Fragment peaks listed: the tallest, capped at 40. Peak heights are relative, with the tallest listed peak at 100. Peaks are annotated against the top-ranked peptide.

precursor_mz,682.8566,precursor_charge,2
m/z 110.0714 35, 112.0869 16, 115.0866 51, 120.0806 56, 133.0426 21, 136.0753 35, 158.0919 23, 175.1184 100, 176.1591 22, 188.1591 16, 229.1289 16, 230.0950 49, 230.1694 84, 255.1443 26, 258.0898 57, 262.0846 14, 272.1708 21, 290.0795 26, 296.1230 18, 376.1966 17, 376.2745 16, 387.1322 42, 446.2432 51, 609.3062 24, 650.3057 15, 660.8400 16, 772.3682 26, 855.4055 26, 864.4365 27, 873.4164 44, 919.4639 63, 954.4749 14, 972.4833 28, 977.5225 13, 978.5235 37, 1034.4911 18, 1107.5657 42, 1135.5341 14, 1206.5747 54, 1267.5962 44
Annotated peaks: 175.12 y(1), 919.46 y(7), 1034.49 y(8), 446.24 b(2), 609.31 b(3), 772.37 b(4), 873.42 b(5), 972.48 b(6), 158.09 y(1)-NH3, 229.13 y(2)-NH3, 376.20 y(3)-NH3, 855.41 b(5)-H2O, 954.47 b(6)-H2O, 112.09 imm R-NH3, 120.08 imm F, 136.08 imm Y, 230.17 tag ion
Sequences that fit:
- (tmt)-TDYYTVFAR (prob. 99%)
Chemical formula: C61[13C]4H94N13[15N]O18; Theoretical neutral mass: 1363.6975 Da; Mass error: +0.8 ppm; Cleavages seen: 7 of 8; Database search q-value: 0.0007; Organism: Nematostella vectensis

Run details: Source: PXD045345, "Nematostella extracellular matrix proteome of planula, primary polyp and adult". The sample material stems from Nematostella vectensis. Sample details: material: decellularized mesoglea (extracellular matrix). Cleaved with trypsin. Instrument | Q Exactive.